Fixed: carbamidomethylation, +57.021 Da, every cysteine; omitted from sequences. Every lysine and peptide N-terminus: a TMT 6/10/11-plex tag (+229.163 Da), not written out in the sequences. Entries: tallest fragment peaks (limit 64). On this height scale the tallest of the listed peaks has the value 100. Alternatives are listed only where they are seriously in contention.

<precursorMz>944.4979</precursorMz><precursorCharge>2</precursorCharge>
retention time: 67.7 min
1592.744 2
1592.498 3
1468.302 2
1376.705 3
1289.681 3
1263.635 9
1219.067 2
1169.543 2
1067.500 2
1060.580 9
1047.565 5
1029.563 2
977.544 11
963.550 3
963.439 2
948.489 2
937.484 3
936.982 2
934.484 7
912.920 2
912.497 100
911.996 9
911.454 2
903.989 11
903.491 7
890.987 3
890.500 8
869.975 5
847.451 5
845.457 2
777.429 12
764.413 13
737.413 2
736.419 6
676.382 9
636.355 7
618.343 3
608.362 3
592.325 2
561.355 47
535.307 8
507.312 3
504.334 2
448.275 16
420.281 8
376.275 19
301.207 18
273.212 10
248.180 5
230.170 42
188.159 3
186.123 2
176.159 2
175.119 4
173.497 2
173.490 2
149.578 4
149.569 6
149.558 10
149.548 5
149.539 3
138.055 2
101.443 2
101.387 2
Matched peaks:
- y1, 376.275
- y2, 504.334
- y3, 561.355
- y4, 676.382
- y5, 777.429
- y7, 977.544
- b1, 301.207
- b2, 448.275
- b3, 535.307
- b4, 636.355
- b5, 764.413
- b6, 911.454
- y8-CH4SO, 1060.580
- y10-CH4SO, 1289.681
- b4-H2O, 618.343
- b6-CH4SO, 847.451
- b7-CH4SO, 934.484
- b8-CH4SO, 1047.565
- b10-CH4SO, 1263.635
- a1, 273.212
- a2, 420.281
- a3, 507.312
- a4, 608.362
- a5, 736.419
- precursor-CH4SO++, 912.497
- intact tag, 230.170
Candidate: AFSTQM[+15.9949]SITDGQK - secure
PTMs: oxidation on M6
Molecular formula: C75[13C]8H136N18[15N]2O27S
Intensity explained: 74%
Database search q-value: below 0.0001
Precursor neutral mass: 1886.981 Da
Residues the ladder does not order: S7-I8

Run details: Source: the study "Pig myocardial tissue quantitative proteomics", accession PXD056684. The sample under study is from Sus scrofa domesticus. Sample conditions: strain: Large White; material: myocardial tissue. Digestion was done with trypsin. MS/MS on Orbitrap Fusion, fragmentation by HCD.